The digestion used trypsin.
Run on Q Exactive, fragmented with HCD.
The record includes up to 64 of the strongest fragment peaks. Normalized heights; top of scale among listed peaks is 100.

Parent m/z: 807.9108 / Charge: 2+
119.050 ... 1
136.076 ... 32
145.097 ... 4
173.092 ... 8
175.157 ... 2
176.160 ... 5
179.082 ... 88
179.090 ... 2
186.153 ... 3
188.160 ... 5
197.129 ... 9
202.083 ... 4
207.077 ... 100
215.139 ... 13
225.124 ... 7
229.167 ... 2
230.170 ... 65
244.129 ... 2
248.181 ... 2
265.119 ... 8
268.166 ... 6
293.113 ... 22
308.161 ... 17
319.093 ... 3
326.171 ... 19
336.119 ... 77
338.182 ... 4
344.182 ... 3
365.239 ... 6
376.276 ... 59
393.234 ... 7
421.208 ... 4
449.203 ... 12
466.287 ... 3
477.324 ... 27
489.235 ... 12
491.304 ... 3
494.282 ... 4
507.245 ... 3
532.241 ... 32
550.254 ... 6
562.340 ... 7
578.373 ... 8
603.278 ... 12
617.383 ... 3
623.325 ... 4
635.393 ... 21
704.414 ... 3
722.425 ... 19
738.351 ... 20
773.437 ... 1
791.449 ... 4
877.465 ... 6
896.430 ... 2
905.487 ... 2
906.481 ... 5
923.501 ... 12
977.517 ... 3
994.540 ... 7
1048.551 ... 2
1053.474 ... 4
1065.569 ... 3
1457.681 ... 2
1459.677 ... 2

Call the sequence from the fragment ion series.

Precursor neutral mass is 1613.807 Da (m/z 807.9108, charge state 2+).

y ions: C-terminus first, starting mass water plus a proton (19.018):
y1 376.276: +357.258 = K(+229.16)
y2 491.304: +115.028 = D
y3 562.340: +71.036 = A
y5 877.465: +315.125 = a gap that may be E + W (this step gives no order)
Mass difference, last y ion to MH+: 737.35 = a gap that this step does not resolve

b-ion series, N-terminus onward, starting at 1.007 (a proton):
b1 393.234: +392.227 = Y with the terminal +229.16
b2 494.282: +101.048 = T
b3 623.325: +129.043 = E
b4 738.351: +115.026 = D
b6 1053.474: +315.123 = a gap that may be E + W (this step gives no order)
Subtracting water and the last b ion from MH+: 543.33 = a gap that may be K(+229.16) + W (this step gives no order)

Combined: (+229.16)-YTED[gap 315.123]ADK(+229.16). These steps give only the mass of each gap.

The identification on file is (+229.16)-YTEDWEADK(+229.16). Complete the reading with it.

Gap 315.123 -> WE (315.122)
Total: 1613.798 Da calculated, 1613.807 Da from the precursor.

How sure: 99%
Fragment annotation:
230.170: tag ion
376.276: y1
136.076: Imm-Y
738.351: b4
603.278: y8-NH3++
562.340: y3
393.234: b1
877.465: y5
365.239: a1
1053.474: b6
494.282: b2
623.325: b3
491.304: y2
466.287: a2